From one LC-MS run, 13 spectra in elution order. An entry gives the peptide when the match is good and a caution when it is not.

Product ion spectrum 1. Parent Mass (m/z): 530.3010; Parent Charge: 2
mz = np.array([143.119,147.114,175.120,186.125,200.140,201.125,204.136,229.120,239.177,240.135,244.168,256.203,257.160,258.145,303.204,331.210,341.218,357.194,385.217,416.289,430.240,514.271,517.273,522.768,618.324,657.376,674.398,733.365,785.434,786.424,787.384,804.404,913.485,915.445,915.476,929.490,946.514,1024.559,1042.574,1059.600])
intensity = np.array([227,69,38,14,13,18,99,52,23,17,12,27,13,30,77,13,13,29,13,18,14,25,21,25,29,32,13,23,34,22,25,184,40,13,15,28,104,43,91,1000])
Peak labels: 147.114 y1 +K, 517.273 y4 +NQQ, 618.324 y5 +T, 804.404 y6 +W, 946.514 y7 +K(me), 256.203 b2 +LK(me), 657.376 b5 +WTN, 785.434 b6 +Q, 913.485 b7 +Q, 257.160 y2-H2O, 258.145 y2-NH3, 787.384 y6-NH3, 929.490 y7-NH3, 239.177 b2-NH3, 1059.600 p
Suggested sequence: LK(me)WTNQQK
Chance of being right: 90%

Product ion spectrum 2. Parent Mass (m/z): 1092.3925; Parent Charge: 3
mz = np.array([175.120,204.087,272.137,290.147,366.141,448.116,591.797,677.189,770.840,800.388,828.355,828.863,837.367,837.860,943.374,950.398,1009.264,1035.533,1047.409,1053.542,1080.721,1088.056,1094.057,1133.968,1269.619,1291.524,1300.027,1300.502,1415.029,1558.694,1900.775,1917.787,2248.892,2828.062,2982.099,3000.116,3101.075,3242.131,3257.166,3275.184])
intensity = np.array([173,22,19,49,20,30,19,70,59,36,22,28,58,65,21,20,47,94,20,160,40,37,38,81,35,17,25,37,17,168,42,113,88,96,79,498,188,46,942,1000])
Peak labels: 175.120 y1 +R, 290.147 y2 +D, 800.388 y6, 1053.542 y8 +PR, 591.797 y9^2+ +E, 1269.619 y10 +S, 1558.694 y12 +C(cam)E, 837.367 y13^2+ +D, 1917.787 y15 +ED, 1133.968 y18^2+ +FSD, 2828.062 y23, 3000.116 y25 +GD, 448.116 b4, 677.189 b6 +ND, 1009.264 b9 +C(cam)GD, 3101.075 b26, 272.137 y2-H2O, 1035.533 y8-H2O, 770.840 y12-H2O^2+, 828.355 y13-H2O^2+, 1900.775 y15-NH3, 950.398 y15-H2O^2+, 2248.892 y18-H2O, 2982.099 y25-H2O, 3275.184 p, 828.863 y13-H2O^2+ 13C
Suggested sequence: C(cam)N(deam)GDNDC(cam)GDFSDEDDC(cam)ESEPRPPC(cam)RDR
Chance of being right: 90%

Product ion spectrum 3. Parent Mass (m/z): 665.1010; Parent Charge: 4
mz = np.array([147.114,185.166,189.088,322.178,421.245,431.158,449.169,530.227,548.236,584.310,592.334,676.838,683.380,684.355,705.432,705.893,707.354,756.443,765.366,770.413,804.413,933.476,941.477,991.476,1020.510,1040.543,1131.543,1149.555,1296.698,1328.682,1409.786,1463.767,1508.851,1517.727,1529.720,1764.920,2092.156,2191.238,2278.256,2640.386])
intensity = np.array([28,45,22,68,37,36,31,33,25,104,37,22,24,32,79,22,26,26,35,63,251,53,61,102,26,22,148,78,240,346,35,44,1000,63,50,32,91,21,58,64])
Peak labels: none made
Suggested sequence: no reliable match

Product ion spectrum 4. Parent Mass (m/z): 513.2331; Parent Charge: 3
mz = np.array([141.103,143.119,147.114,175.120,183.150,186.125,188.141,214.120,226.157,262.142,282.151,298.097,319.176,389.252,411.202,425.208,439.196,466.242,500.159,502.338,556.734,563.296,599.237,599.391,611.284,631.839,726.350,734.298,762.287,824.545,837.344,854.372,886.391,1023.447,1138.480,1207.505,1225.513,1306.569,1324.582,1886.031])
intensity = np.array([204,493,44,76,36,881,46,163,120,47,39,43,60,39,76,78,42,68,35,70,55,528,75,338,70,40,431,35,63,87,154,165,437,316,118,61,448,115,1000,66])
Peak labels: 175.120 y1 +R, 319.176 y3 +SG, 466.242 y4 +F, 563.296 y5 +P, 282.151 y5^2+, 886.391 y7 +C(cam)Y, 1023.447 y8 +H, 1138.480 y9 +D, 1225.513 y10 +S, 1324.582 y11 +V, 214.120 b2 +(cam)-GV, 1306.569 b11, 1207.505 y10-H2O, 186.125 a2, 298.097 int. HC(cam), 439.196 int. VSDH, 500.159 int. SDHC(cam)
Suggested sequence: (cam)-GVVSDHC(cam)YPFSGR
Chance of being right: 70%
Close rivals: none of these (30%)

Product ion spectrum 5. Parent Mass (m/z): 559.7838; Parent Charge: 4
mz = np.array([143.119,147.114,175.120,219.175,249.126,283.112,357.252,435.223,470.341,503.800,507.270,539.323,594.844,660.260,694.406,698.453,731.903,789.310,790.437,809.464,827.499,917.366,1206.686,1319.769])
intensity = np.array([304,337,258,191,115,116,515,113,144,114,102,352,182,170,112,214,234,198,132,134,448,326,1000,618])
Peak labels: 147.114 y1 +K, 503.800 y8^2+, 539.323 y9^2+ +A, 1206.686 y10 +E, 1319.769 y11 +I, 660.260 b5, 789.310 b6 +E, 917.366 b7 +Q, 594.844 y10-H2O^2+
Suggested sequence: TEHYEEQIEAFK(me)SIIQEK
Chance of being right: 30%
Close rivals: TEHYEEQIEAFKSIIQE(me)K (5%); none of these (65%)

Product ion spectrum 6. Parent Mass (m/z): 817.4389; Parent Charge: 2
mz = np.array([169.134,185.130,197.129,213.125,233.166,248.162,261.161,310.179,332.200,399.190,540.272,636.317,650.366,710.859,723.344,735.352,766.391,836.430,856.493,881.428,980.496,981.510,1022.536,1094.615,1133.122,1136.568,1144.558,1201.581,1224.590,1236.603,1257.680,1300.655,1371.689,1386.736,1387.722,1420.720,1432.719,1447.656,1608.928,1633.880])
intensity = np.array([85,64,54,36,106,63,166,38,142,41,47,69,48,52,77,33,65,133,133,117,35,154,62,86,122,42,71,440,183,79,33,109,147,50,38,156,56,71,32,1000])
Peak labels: 248.162 y2 +TK, 540.272 y4 +YE, 1420.720 y12, 981.510 b8, 1094.615 b9 +I, 1257.680 b10 +Y, 1386.736 b11 +E, 636.317 y5-NH3, 836.430 y7-NH3, 1633.880 p
Suggested sequence: (cam)-RPWNVASLIYETK
Chance of being right: 30%
Close rivals: none of these (70%)

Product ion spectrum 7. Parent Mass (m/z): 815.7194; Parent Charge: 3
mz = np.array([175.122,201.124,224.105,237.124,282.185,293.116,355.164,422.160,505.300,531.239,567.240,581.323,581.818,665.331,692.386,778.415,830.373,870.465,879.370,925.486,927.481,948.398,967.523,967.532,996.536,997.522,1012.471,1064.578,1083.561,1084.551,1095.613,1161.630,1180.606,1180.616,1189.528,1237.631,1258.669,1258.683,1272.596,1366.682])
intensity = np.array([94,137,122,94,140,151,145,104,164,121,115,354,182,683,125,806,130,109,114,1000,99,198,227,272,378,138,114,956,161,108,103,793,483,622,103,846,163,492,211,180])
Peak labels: none made
Suggested sequence: unidentified

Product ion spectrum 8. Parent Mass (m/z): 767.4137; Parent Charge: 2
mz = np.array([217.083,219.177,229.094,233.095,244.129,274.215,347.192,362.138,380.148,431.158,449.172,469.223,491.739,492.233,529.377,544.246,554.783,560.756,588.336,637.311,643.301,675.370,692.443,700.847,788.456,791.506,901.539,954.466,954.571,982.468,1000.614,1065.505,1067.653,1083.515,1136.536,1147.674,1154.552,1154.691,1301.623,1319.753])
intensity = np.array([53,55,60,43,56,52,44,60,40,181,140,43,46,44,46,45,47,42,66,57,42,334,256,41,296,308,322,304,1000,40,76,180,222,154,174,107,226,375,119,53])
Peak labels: 529.377 y4, 692.443 y5 +Y, 791.506 y6 +V, 954.571 y7 +Y, 1067.653 y8 +I, 1154.691 y9 +S, 217.083 b2 +ES, 380.148 b3 +Y, 362.138 b3-H2O, 449.172 b4-H2O
Suggested sequence: ESYSIYVYK(ac)VLK
Chance of being right: 80%
Close rivals: ESYSIYVYKVLK(ac) (5%)

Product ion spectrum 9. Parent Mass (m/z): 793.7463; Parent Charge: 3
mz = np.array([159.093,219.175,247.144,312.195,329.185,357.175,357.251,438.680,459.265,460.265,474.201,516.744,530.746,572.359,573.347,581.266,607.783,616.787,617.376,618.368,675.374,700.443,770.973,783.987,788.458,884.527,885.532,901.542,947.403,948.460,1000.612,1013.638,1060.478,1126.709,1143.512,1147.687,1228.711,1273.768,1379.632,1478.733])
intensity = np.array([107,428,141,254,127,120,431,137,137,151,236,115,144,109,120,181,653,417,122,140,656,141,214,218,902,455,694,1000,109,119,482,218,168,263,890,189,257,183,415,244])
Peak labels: 675.374 y6, 788.458 y7 +I, 901.542 y8 +L, 1000.612 y9 +V, 1147.687 y10 +F, 438.680 b7^2+, 947.403 b8 +A, 474.201 b8^2+, 1060.478 b9 +L, 530.746 b9^2+, 581.266 b10^2+ +T, 616.787 b11^2+ +A, 1379.632 b12 +F, 1478.733 b13 +V, 329.185 y3-H2O, 884.527 y8-NH3, 1143.512 b10-H2O, 607.783 b11-H2O^2+, 247.144 int. FV
Suggested sequence: NNNEK(me)DM(ox)ALTAFVLISLQEAK
Chance of being right: 30%
Close rivals: NNNE(me)KDM(ox)ALTAFVLISLQEAK (5%); none of these (65%)

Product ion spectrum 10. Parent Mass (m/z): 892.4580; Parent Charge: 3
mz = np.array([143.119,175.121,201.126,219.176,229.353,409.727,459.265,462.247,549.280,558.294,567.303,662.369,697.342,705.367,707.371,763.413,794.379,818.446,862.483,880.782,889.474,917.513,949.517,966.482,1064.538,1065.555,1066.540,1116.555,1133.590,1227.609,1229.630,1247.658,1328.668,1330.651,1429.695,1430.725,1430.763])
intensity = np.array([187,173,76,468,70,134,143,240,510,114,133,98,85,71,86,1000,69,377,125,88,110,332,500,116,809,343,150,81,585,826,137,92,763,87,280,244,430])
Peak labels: 175.121 y1 +R, 462.247 y3 +WT, 549.280 y4 +S, 662.369 y5 +I, 763.413 y6 +T, 862.483 y7 +V, 949.517 y8 +S, 1064.538 y9 +D, 1227.609 y10 +Y, 1328.668 y11 +T, 1429.695 y12 +T, 1116.555 y19^2+, 705.367 b6, 818.446 b7 +L, 409.727 b7^2+, 917.513 b8 +V, 459.265 b8^2+, 1133.590 b10 +TD, 567.303 b10^2+, 558.294 b10-H2O^2+, 1229.630 b11-NH3, 1430.763 b13-H2O, 201.126 int. VT
Suggested sequence: STK(me)LTC(cam)LVTDLTTYDSVTISWTR
Chance of being right: 85%
Close rivals: none of these (15%)

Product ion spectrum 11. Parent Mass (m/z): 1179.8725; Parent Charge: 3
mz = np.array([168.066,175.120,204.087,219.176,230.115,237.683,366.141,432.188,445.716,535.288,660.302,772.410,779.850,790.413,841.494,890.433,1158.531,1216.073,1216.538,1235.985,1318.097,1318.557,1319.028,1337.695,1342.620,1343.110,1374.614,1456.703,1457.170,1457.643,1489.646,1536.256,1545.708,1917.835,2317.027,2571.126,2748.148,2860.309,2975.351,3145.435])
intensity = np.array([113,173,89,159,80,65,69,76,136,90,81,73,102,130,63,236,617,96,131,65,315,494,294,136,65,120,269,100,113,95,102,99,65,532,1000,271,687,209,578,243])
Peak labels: 175.120 y1 +R, 890.433 y7, 445.716 y7^2+, 779.850 y12^2+, 1917.835 y15 +PFD, 1158.531 y19^2+, 1374.614 y23^2+, 2975.351 y25 +NI, 3145.435 y27 +GI, 230.115 b3 +TAG, 790.413 b8, 2571.126 y22-CH4SO, 1342.620 y23-CH4SO^2+, 432.188 b5-H2O, 660.302 b7-NH3, 772.410 b8-H2O
Suggested sequence: TAGYGINILGM(ox)DPLSTPFDNEFYN(deam)GLC(cam)NRDR
Chance of being right: 85%
Close rivals: none of these (15%)

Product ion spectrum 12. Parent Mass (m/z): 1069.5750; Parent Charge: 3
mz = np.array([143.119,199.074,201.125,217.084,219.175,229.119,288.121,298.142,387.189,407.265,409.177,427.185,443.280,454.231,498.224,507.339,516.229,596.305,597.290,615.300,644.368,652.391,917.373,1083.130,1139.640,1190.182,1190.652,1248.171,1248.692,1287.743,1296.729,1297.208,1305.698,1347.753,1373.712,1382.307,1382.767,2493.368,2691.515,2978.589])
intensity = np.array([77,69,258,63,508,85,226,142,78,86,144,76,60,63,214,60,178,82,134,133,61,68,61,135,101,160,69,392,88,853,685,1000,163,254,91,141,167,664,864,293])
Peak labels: none made
Suggested sequence: unassigned

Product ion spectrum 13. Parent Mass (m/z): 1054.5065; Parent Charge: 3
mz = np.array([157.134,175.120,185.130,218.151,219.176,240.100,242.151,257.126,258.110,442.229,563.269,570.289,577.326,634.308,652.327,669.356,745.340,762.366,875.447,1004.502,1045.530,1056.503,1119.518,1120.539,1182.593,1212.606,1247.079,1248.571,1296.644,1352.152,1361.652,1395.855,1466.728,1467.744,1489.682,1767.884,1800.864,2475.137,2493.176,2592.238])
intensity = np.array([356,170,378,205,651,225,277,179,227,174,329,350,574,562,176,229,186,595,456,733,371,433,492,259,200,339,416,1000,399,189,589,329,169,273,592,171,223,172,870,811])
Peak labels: 218.151 y2 +AK, 563.269 y5 +TED, 634.308 y6 +A, 762.366 y7 +Q, 875.447 y8 +L, 1004.502 y9 +E, 1119.518 y10 +D, 1248.571 y11 +E, 1361.652 y12 +L, 2493.176 y21, 1247.079 y21^2+, 2592.238 y22 +V, 185.130 b2 +AL, 442.229 b4 +EQ, 570.289 b5 +Q, 669.356 b6 +V, 1800.864 b15, 745.340 y7-NH3, 2475.137 y21-H2O, 1352.152 y23-NH3^2+, 652.327 b6-NH3, 1182.593 b10-H2O, 157.134 a2, 240.100 int. EQ-H2O, 242.151 int. QL, 257.126 int. QQ, 258.110 int. EQ
Suggested sequence: ALEQQVEEMK(me)TQLEELEDELQATEDAK
Chance of being right: 35%
Close rivals: ALEQQVEE(me)MKTQLEELEDELQATEDAK (20%); ALEQQVE(me)EMKTQLEELEDELQATEDAK (20%); ALEQQVEEMKTQLE(me)ELEDELQATEDAK (5%); none of these (20%)

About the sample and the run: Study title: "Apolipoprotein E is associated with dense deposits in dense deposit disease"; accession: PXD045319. The sample was sourced from Homo sapiens. Recorded for this sample: material: laser-microdissected glomeruli (FFPE kidney biopsy); clinical group: dense deposit disease. Digested with trypsin.